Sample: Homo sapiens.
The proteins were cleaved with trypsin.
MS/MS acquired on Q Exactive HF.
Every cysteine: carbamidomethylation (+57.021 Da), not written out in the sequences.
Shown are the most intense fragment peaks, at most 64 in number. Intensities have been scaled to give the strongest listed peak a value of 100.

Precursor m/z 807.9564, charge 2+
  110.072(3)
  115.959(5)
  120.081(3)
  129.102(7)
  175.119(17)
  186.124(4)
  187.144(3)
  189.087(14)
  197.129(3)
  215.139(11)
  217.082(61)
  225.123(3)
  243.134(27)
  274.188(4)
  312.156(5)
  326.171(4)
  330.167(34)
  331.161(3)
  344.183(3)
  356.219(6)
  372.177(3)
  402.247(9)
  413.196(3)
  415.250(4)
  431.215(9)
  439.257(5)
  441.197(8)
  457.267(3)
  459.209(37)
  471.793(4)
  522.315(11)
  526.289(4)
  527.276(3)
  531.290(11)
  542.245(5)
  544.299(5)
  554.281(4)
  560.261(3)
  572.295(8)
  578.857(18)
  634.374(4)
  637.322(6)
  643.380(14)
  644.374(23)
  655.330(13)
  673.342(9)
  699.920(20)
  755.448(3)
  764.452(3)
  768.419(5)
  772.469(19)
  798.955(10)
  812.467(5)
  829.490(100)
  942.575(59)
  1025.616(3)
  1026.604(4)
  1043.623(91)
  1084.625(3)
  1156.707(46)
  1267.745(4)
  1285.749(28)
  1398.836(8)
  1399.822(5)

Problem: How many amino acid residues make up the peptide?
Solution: The peptide has 14 residues.

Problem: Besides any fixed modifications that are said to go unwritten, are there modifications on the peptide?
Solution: Modifications to report: none.

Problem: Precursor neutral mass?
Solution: By the relation M = (m/z − 1.00728) × 2, M is 1613.898 Da.

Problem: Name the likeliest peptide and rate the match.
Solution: SELELTLGKLEQVR, probability 99%

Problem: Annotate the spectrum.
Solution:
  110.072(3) ?
  115.959(5) ?
  120.081(3) ?
  129.102(7) ?
  175.119(17) y1
  186.124(4) internal-GK
  187.144(3) internal-LT-CO
  189.087(14) a2
  197.129(3) internal-LT-H2O
  215.139(11) internal-LT
  217.082(61) b2
  225.123(3) internal-EL-H2O
  243.134(27) internal-EL
  274.188(4) y2
  312.156(5) b3-H2O
  326.171(4) internal-ELT-H2O
  330.167(34) b3
  331.161(3) ?
  344.183(3) internal-ELT
  356.219(6) internal-LEL
  372.177(3) internal-ELE
  402.247(9) y3
  413.196(3) ?
  415.250(4) y7++
  431.215(9) a4
  439.257(5) ?
  441.197(8) b4-H2O
  457.267(3) internal-LELT
  459.209(37) b4
  471.793(4) y8++
  522.315(11) y9++
  526.289(4) ?
  527.276(3) ?
  531.290(11) y4
  542.245(5) ?
  544.299(5) a5
  554.281(4) b5-H2O
  560.261(3) ?
  572.295(8) b5
  578.857(18) y10++
  634.374(4) y11-H2O++
  637.322(6) ?
  643.380(14) y11++
  644.374(23) y5
  655.330(13) b6-H2O
  673.342(9) b6
  699.920(20) y12++
  755.448(3) y6-NH3
  764.452(3) ?
  768.419(5) b7-H2O
  772.469(19) y6
  798.955(10) prec-H2O++
  812.467(5) y7-NH3
  829.490(100) y7
  942.575(59) y8
  1025.616(3) y9-H2O
  1026.604(4) y9-NH3
  1043.623(91) y9
  1084.625(3) b10
  1156.707(46) y10
  1267.745(4) y11-H2O
  1285.749(28) y11
  1398.836(8) y12
  1399.822(5) ?